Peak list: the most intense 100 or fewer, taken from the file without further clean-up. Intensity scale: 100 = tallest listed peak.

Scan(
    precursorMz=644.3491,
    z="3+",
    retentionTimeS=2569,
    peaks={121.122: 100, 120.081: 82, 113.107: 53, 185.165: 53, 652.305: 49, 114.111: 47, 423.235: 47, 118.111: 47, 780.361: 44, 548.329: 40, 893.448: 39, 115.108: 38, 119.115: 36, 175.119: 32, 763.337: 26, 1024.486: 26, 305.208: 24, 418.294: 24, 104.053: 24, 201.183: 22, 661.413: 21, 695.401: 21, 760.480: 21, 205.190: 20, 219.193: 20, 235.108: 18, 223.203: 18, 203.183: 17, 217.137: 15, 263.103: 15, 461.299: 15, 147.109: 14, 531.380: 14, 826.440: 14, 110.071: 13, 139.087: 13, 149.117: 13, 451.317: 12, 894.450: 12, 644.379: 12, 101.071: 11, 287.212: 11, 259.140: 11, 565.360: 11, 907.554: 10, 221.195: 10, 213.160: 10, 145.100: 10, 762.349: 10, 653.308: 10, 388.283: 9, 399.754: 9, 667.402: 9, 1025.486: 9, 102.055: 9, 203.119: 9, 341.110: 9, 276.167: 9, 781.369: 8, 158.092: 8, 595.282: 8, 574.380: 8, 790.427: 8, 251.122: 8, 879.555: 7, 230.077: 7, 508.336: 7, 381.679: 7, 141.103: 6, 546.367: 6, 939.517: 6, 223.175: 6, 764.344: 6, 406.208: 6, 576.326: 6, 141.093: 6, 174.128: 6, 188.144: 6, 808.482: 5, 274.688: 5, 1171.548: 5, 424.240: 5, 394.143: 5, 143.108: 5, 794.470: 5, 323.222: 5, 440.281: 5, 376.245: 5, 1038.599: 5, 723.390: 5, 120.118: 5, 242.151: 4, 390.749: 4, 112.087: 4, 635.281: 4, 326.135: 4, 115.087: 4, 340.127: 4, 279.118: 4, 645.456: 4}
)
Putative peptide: VIK[iTRAQ8plex]DFMIQGGDFTR
Estimated probability: 99%
Mods: an iTRAQ 8-plex tag on K3
Chemical formula: C80[13C]7H139N22[15N]O24S
Calculated monoisotopic mass: 1930.0289 Da
Error: -1.8 ppm
Matched intensity: 58%
Cleavages seen: 10 of 13
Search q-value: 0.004
Order not shown by the fragments: V1-I2, K3-D4, G10-D11
Assigned peaks:
* 101.071 = imm Q
* 104.053 = imm M
* 112.087 = imm R-NH3
* 113.107 = reporter
* 114.111 = reporter
* 115.108 = reporter
* 118.111 = reporter
* 119.115 = reporter
* 120.118 = reporter
* 121.122 = reporter
* 158.092 = y1-NH3
* 175.119 = y1
* 185.165 = a2
* 203.119 = y3-H2O²⁺
* 213.160 = b2
* 230.077 = int(GGD)
* 259.140 = y2-NH3
* 276.167 = y2
* 381.679 = y7-H2O²⁺
* 394.143 = int(DFM)
* 406.208 = y3-NH3
* 423.235 = y3
* 424.240 = y3 isotope
* 595.282 = y5
* 635.281 = y6-NH3
* 652.305 = y6
* 653.308 = y6 isotope
* 695.401 = int(K[iTRAQ8plex]DF)
* 760.480 = b4
* 762.349 = y7-H2O
* 763.337 = y7-NH3
* 764.344 = y7-NH3 isotope
* 780.361 = y7
* 781.369 = y7 isotope
* 808.482 = int(IK[iTRAQ8plex]DF)
* 826.440 = int(K[iTRAQ8plex]DFM)
* 879.555 = a5
* 893.448 = y8
* 894.450 = y8 isotope
* 907.554 = b5
* 1024.486 = y9
* 1025.486 = y9 isotope
* 1038.599 = b6
* 1171.548 = y10

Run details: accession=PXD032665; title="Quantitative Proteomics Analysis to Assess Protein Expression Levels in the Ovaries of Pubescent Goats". The sample is from Capra hircus. Conditions of this sample: strain: Anhui white goat; material: ovary; itraq mix: prepubertal and pubertal ovaries. The protease used was trypsin. MS instrument: Q Exactive HF.